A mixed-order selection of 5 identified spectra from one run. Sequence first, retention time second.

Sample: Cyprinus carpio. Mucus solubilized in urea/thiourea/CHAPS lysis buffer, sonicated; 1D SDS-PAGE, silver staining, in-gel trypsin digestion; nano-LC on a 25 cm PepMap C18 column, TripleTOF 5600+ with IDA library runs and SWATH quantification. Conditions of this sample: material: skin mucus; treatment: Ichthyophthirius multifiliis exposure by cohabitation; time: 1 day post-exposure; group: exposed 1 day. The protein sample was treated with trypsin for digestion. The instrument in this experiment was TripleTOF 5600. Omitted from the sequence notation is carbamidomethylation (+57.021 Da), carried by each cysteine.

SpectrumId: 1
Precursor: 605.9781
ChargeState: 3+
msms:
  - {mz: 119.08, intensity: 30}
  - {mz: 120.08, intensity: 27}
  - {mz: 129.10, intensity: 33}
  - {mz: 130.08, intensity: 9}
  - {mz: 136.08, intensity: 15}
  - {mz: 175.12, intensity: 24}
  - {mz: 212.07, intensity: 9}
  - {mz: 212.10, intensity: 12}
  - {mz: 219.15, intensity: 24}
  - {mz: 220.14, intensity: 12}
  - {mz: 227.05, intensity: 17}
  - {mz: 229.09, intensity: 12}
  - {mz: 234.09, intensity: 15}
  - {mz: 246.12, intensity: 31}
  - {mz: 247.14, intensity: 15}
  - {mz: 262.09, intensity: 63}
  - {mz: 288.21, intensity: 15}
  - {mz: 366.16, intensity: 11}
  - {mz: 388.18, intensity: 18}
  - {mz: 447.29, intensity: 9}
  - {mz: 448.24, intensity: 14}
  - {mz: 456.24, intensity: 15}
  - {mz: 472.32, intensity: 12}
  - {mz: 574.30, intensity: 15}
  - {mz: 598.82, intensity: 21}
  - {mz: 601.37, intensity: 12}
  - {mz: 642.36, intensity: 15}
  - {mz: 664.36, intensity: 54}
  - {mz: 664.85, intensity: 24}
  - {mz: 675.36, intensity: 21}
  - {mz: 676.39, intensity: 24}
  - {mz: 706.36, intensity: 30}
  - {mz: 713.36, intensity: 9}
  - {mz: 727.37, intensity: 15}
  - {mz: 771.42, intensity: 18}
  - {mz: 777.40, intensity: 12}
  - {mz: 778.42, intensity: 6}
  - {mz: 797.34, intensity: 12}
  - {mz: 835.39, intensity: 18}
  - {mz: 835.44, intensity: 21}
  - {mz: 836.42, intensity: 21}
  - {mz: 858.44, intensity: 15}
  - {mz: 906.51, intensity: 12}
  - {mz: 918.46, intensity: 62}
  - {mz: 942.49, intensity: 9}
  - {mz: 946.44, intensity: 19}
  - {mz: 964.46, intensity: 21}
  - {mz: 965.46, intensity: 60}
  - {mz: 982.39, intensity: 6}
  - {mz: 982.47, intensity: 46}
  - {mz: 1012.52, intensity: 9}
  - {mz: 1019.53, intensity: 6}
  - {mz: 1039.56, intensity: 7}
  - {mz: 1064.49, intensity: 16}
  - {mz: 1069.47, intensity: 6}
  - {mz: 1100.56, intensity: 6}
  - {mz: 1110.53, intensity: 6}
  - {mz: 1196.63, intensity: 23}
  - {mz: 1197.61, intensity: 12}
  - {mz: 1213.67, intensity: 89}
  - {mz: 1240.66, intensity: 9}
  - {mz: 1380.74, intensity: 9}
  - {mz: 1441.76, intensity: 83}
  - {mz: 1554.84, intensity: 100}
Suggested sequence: TCINNPSGNRTEALIR
Confidence in the match: very high, 99%
What each peak is:
175.12 y1+
234.09 a2+
262.09 b2+
288.21 y2+
472.32 y4+
598.82 y11-NH3++
601.37 y5+
664.36 y12++
1196.63 y11-NH3+
1213.67 y11+
1441.76 y13+
1554.84 y14+
tR = 24.0 min

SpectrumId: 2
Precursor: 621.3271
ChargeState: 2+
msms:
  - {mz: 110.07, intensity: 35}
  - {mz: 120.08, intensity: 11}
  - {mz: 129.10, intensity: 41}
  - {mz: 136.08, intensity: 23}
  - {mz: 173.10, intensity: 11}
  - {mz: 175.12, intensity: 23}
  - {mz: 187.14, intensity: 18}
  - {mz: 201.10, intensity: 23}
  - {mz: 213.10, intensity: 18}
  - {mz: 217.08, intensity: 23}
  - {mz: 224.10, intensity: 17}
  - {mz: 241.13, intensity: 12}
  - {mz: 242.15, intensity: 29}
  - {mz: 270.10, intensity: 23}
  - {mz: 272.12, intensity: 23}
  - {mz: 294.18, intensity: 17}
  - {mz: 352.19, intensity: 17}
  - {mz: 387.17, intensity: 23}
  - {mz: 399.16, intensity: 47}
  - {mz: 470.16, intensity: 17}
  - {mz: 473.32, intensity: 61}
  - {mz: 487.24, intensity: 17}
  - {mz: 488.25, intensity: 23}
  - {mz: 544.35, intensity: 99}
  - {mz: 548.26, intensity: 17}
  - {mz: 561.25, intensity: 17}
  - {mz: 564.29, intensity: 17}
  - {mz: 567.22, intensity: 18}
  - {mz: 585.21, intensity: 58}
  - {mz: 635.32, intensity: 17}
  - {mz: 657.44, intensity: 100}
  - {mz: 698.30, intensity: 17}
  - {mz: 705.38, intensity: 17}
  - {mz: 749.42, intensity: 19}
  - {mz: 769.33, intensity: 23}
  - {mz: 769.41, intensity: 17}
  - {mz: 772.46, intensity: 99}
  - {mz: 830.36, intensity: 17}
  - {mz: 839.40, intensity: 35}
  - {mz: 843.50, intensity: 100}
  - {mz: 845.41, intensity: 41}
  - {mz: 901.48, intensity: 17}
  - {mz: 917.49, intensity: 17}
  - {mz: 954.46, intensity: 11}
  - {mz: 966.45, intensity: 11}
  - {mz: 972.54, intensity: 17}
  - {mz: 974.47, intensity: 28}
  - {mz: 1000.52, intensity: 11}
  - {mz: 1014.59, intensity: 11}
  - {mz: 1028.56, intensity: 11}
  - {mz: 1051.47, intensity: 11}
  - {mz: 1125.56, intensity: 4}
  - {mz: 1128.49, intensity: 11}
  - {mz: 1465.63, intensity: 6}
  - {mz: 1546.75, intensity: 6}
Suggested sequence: [-17.0265]-QSAEADIAGLKR
Confidence in the match: very high, 99%
What each peak is:
272.12 internal AEA
399.16 b4+
473.32 y4+
544.35 y5+
585.21 b6+
657.44 y6+
698.30 b7+
769.33 b8+
772.46 y7+
843.50 y8+
972.54 y9+
tR = 31.7 min

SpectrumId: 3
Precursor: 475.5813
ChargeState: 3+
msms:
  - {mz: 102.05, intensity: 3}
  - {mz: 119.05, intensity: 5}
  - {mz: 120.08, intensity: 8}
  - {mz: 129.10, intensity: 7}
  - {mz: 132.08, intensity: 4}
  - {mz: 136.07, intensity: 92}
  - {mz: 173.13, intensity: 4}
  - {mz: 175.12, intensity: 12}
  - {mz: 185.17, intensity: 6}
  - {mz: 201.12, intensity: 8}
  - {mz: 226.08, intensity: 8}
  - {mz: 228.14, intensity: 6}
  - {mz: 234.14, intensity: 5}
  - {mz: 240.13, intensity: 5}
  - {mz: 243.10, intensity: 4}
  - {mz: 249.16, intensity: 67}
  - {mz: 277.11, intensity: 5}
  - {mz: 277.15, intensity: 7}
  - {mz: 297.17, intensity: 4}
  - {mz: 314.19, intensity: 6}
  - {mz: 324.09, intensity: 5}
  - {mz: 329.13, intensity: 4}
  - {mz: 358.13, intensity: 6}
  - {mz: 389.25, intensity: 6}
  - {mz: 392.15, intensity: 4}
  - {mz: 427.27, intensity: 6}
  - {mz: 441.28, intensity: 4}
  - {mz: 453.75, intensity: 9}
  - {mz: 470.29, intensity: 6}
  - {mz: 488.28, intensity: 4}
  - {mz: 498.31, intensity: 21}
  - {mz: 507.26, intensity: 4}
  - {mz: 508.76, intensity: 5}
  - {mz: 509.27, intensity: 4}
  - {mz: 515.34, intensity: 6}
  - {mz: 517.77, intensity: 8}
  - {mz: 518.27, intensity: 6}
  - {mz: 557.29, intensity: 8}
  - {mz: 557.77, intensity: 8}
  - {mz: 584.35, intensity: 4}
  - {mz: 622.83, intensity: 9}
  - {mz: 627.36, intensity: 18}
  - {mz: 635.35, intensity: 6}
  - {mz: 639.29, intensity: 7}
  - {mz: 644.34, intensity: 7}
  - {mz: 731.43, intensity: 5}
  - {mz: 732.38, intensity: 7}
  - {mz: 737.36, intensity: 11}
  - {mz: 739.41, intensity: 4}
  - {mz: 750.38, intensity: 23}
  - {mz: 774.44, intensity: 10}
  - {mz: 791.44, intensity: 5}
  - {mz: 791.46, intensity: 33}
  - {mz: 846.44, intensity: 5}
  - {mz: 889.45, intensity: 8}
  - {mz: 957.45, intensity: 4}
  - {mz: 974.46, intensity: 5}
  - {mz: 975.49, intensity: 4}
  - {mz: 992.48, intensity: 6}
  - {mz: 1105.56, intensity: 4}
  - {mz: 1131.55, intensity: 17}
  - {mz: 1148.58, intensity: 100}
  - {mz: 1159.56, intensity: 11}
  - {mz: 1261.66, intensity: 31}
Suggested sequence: YLNQDFEALRR
Confidence in the match: very high, 99%
What each peak is:
102.05 Imm-E
120.08 Imm-F
136.07 Imm-Y
175.12 y1+
249.16 a2+
277.15 b2+
314.19 y2-NH3+
358.13 internal NQD
392.15 internal DFE
427.27 y3-NH3+
453.75 y7++
498.31 y4-NH3+
508.76 y8-H2O++
515.34 y4+
517.77 y8++
622.83 y10-NH3++
627.36 y5-NH3+
791.46 y6+
889.45 y7-NH3+
1131.55 y9-NH3+
1148.58 y9+
1261.66 y10+
tR = 34.4 min

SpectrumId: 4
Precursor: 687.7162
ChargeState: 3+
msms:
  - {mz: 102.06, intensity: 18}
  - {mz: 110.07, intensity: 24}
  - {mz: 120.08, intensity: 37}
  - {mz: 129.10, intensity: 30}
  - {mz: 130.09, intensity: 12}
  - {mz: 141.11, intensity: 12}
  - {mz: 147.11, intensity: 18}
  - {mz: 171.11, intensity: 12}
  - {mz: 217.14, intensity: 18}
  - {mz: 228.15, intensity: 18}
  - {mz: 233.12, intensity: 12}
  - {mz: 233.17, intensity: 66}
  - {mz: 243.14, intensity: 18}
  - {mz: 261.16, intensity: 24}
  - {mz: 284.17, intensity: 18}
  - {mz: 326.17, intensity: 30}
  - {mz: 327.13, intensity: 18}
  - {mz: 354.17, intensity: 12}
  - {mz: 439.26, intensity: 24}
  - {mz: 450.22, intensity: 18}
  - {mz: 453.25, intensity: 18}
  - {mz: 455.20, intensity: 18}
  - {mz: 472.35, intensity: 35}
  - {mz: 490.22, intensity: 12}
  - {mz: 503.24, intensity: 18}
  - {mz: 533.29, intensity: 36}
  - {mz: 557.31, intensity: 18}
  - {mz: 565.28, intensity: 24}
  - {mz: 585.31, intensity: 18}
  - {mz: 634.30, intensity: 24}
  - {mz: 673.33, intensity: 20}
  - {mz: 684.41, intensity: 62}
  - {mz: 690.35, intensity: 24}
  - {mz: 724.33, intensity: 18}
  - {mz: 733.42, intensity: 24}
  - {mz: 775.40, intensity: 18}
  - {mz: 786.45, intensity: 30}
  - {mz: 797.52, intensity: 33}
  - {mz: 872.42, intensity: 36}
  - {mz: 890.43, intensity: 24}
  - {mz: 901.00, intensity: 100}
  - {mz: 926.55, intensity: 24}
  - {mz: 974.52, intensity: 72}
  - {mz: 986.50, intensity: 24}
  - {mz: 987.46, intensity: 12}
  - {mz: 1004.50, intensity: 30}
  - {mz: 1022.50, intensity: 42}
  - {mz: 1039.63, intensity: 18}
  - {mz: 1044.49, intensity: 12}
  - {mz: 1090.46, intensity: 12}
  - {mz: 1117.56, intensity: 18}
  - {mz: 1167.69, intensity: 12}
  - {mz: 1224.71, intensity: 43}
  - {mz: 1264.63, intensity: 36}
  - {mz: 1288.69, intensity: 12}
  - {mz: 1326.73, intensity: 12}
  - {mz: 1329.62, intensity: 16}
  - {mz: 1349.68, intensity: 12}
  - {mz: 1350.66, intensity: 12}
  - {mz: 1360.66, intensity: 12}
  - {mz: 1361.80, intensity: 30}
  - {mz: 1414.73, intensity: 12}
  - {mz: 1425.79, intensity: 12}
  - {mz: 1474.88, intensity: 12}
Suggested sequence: IFNDPIHGQIELPDLLVK
Confidence in the match: very high, 99%
What each peak is:
110.07 Imm-H
120.08 Imm-F
130.09 y1-NH3+
147.11 y1+
233.17 a2+
261.16 b2+
326.17 internal DPI
327.13 internal NDP
439.26 internal LPDL
472.35 y4+
490.22 b4+
503.24 b9-NH3++
786.45 y14++
797.52 y7+
901.00 y16++
926.55 y8+
974.52 y17++
1004.50 b9-H2O+
1022.50 b9+
1039.63 y9+
1117.56 b10-H2O+
1167.69 y10+
1224.71 y11+
1264.63 b11+
1360.66 b12-NH3+
1361.80 y12+
1474.88 y13+
tR = 85.9 min

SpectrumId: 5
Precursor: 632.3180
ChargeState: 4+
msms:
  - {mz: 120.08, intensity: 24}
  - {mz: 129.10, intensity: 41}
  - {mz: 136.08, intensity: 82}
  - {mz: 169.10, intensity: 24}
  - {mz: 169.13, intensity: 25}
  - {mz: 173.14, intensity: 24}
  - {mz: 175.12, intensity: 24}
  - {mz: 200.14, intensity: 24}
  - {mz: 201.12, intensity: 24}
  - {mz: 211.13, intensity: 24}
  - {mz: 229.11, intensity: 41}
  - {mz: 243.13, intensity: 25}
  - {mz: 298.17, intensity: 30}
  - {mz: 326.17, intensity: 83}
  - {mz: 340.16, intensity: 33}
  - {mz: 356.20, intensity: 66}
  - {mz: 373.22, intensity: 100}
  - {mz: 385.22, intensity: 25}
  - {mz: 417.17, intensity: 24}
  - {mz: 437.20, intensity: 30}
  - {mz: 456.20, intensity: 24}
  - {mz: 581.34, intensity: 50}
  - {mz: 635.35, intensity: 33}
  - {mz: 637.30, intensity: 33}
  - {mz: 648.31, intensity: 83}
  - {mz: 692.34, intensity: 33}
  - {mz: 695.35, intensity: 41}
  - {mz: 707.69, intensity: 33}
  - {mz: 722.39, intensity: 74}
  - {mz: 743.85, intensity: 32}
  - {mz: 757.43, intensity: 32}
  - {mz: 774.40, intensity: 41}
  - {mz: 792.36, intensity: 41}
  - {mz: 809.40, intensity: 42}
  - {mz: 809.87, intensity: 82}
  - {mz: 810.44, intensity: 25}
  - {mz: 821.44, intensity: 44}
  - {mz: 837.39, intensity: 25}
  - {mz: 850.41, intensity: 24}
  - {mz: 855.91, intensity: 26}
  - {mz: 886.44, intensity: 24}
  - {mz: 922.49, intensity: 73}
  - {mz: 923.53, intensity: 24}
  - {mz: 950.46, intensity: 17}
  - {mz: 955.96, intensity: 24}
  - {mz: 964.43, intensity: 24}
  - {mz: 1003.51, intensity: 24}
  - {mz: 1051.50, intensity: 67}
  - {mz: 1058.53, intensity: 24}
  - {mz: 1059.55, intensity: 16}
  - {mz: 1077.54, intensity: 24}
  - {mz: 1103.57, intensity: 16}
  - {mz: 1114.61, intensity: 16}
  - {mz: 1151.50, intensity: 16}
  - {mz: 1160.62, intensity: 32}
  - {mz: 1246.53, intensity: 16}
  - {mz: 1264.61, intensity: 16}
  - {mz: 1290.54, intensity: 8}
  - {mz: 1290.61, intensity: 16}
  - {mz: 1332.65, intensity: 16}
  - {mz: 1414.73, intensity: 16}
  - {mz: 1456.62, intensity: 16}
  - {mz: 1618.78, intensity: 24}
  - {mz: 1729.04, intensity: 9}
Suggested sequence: GVVEPVEVVDNGDGTHTVSYVPTR
Confidence in the match: very high, 99%
What each peak is:
129.10 a2+
136.08 Imm-Y
175.12 y1+
356.20 y3-NH3+
373.22 y3+
581.34 b6+
635.35 y5+
695.35 y13++
722.39 y6+
743.85 y14-NH3++
809.87 y15++
821.44 y7+
850.41 y16-H2O++
922.49 y8+
1059.55 y9+
1077.54 b21++
1160.62 y10+
1332.65 y12+
tR = 52.9 min